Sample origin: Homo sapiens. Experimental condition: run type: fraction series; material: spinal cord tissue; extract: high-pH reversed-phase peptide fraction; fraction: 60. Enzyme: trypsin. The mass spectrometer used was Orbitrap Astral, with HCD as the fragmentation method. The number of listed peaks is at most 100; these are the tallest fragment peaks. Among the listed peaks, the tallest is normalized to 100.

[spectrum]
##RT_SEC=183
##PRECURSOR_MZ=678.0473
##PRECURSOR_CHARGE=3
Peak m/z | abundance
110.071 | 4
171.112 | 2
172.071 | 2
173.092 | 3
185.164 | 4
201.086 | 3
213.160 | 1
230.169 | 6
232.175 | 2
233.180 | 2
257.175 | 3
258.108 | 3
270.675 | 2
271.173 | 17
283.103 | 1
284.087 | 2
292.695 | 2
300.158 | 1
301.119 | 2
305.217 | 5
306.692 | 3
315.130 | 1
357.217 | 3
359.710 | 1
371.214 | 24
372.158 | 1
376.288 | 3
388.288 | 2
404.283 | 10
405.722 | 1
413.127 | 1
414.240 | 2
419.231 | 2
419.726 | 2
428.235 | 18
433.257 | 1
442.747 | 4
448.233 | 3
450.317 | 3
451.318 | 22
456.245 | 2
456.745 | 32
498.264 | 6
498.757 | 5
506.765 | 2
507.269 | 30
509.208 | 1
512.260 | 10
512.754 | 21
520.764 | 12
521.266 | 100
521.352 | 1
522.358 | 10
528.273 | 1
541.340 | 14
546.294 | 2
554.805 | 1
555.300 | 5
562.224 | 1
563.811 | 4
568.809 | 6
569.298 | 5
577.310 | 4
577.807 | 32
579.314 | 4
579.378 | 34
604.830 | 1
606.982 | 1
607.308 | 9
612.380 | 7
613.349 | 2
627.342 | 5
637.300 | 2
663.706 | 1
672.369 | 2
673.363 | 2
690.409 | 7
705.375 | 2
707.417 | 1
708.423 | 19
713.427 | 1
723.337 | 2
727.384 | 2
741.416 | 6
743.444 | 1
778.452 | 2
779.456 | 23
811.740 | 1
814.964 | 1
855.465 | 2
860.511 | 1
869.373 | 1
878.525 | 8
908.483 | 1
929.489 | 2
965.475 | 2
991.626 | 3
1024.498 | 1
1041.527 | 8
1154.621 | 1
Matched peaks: 451.318 = y1, 522.358 = y2, 579.378 = y3, 708.423 = y4, 779.456 = y5, 878.525 = y6, 404.283 = b1, 541.340 = b2, 271.173 = b2(2+), 612.380 = b3, 306.692 = b3(2+), 741.416 = b4, 371.214 = b4(2+), 855.465 = b5, 428.235 = b5(2+), 456.745 = b6(2+), 1041.527 = b7, 521.266 = b7(2+), 1154.621 = b8, 577.807 = b8(2+), 627.342 = b9(2+), 727.384 = b11(2+), 690.409 = y4-H2O, 860.511 = y6-H2O, 419.231 = b5-H2O(2+), 419.726 = b5-NH3(2+), 448.233 = b6-NH3(2+), 1024.498 = b7-NH3, 512.260 = b7-H2O(2+), 512.754 = b7-NH3(2+), 568.809 = b8-H2O(2+), 569.298 = b8-NH3(2+), 376.288 = a1, 713.427 = a4, 672.369 = parent-NH3(3+), 171.112 = VA internal, 172.071 = NG internal, 173.092 = AE-CO internal, 185.164 = LV-CO internal, 201.086 = AE internal, 213.160 = LV internal, 258.108 = AEG internal, 300.158 = GEL internal, 315.130 = AEN internal, 110.071 = immonium H
Hits:
1. [+304.2071]-VHAENGELVAEGAK[+304.2071]	0.99
Modifications: a TMTpro tag on the N-terminus and a TMTpro tag on K14; Elemental formula: C76[13C]14H148N20[15N]4O28; Error: -2.2 ppm; From protein: Dihydropyrimidinase-related protein 5 (DPYSL5, Q9BPU6); Position in protein: 190-203; Organism: Homo sapiens; Neutral mass: 2031.120 Da